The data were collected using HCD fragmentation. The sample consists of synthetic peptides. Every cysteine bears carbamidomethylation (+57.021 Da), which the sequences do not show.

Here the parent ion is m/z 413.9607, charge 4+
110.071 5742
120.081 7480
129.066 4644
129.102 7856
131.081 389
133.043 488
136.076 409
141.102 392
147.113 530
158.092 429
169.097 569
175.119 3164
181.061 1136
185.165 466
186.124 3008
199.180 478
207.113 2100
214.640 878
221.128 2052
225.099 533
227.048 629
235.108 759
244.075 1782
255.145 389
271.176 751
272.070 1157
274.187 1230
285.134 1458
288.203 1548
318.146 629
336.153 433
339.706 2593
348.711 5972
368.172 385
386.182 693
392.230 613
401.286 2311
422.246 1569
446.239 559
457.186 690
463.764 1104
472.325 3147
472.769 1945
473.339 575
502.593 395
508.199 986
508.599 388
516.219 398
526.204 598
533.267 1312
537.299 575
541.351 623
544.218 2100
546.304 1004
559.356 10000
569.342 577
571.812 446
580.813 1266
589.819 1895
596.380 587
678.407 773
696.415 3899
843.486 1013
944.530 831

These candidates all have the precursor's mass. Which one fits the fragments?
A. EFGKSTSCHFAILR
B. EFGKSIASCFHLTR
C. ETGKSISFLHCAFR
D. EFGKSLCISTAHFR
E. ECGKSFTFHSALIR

The answer is E. Matched b and y ions stand at 5 for A, 2 for B, 2 for C, 2 for D and 14 for E.

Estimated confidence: almost certain, 99%
Peak identities: 110.071: imm H | 120.081: imm F | 133.043: imm C(cam) | 158.092: y1-NH3 | 175.119: y1 | 186.124: int GK | 207.113: int SF-CO | 225.099: int HS | 235.108: int SF | 271.176: y2-NH3 | 272.070: b2-H2O | 285.134: int FH | 288.203: y2 | 318.146: int SFT-H2O | 336.153: int SFT | 339.706: y6-H2O^2 | 348.711: y6^2 | 368.172: int TFH-H2O | 386.182: int TFH | 401.286: y3 | 422.246: y7^2 | 457.186: b4-H2O | 463.764: y8-H2O^2 | 472.325: y4 | 472.769: y8^2 | 508.599: y13^3 | 537.299: y9-H2O^2 | 541.351: y5-H2O | 544.218: b5-H2O | 546.304: y9^2 | 559.356: y5 | 580.813: y10-H2O^2 | 589.819: y10^2 | 678.407: y6-H2O | 696.415: y6 | 843.486: y7 | 944.530: y8